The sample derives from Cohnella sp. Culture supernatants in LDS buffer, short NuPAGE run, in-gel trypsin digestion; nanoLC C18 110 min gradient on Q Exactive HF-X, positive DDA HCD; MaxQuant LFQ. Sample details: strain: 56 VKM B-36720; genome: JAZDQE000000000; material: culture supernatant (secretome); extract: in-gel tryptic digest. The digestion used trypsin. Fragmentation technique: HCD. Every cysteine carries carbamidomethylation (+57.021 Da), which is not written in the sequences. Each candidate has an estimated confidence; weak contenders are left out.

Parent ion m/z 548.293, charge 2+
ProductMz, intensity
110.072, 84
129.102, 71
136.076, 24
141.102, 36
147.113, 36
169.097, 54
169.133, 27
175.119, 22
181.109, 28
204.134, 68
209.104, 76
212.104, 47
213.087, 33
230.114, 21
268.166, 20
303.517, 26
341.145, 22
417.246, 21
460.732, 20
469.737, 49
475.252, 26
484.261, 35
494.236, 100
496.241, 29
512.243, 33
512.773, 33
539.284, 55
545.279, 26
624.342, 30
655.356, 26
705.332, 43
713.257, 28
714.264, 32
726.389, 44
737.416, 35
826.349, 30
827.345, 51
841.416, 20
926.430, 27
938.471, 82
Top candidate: AGTEIKYEGK
P(correct): 90%
Mods: none
Molecular formula: C48H78N12O17
Monoisotopic mass: 1094.5608 Da
Specificity: one end was not made by the enzyme
Residues whose order the peaks leave open: Y7-E8
Assignments: y1-H2O at 129.10, Imm-Y at 136.08, y1 at 147.11, y2 at 204.13, b3-H2O at 212.10, b3 at 230.11, b4-H2O at 341.15, y8-H2O++ at 475.25, y8++ at 484.26, y4 at 496.24, y9++ at 512.77, prec-H2O++ at 539.28, y5 at 624.34, y6 at 737.42